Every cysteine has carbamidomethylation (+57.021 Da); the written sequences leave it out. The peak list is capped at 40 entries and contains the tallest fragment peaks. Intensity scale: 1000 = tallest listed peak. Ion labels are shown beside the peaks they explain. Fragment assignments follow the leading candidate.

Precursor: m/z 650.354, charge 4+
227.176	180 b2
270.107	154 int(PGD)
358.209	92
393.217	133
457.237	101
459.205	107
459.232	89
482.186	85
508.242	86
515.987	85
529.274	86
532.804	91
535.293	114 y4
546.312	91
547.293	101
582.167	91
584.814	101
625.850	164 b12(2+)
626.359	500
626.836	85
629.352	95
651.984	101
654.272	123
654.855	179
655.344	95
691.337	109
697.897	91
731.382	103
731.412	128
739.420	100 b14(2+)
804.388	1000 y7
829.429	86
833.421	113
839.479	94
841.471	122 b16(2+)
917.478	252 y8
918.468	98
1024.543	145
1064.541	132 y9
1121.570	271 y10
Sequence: IILTRPAVEAGENLGFLPGDMKEK [fairly high, 90%]
Calculated mass: 2597.3887 Da | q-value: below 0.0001 | Residues the ladder does not order: L3-E12, N13-L14, P18-D20, M21-K24

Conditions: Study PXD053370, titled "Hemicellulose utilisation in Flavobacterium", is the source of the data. Sample organism: Flavobacterium sp. F52. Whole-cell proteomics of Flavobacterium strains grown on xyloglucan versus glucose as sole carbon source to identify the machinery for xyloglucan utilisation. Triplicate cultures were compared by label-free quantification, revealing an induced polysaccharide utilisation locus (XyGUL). Recorded for this sample: strain: DSM2064 (UW101); material: whole cells; medium: minimal A medium with glucose. enzyme=trypsin. Instrument used: Orbitrap Fusion.